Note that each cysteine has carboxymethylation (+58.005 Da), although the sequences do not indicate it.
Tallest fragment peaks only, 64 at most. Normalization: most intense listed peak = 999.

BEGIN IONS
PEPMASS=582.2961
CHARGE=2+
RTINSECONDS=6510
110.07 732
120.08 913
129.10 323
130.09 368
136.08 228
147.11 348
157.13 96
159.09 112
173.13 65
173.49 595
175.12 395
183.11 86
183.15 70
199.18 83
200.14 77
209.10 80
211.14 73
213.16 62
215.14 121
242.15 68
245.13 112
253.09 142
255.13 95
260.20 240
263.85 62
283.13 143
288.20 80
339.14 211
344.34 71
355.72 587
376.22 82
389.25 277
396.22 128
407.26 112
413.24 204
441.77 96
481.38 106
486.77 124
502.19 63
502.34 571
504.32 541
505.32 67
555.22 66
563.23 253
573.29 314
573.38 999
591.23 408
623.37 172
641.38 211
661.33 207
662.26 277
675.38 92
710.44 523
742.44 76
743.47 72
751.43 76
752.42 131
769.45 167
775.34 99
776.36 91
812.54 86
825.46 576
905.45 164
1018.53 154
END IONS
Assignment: (fo)-YFDHALTLR
Est. probability: 90%
Modifications: formylation on the N-terminus
Elemental formula: C54H78N14O15
Monoisotopic mass: 1162.5771 Da
Matched intensity: 57%
Bonds covered: 8 of 8
Protein match: Protein FAM91A1 (FAM91A1, Q658Y4)
Taxon: Homo sapiens
Precursor neutral mass: 1162.578 Da
Order taken from the database: none
Identified fragments: 573.38 y5+; 120.08 imm. F; 110.07 imm. H; 355.72 y6++; 825.46 y7+; 502.34 y4+; 710.44 y6+; 591.23 b4+; 175.12 y1+; 573.29 precursor-H2O++; 389.25 y3+; 662.26 b5+; 563.23 a4+; 136.08 imm. Y; 339.14 b2+; 413.24 y7++; 253.09 int DH; 486.77 y8++; 215.14 int LT; 775.34 b6+; 209.10 int HA; 288.20 y2+

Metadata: The specimen is from Homo sapiens. Sample details: material: immortalized podocytes, streptavidin pulldown; treatment: BioID bait Cdc42; genotype: wild type. Protease for the digest: trypsin. Tandem mass spectra were obtained on Orbitrap Fusion.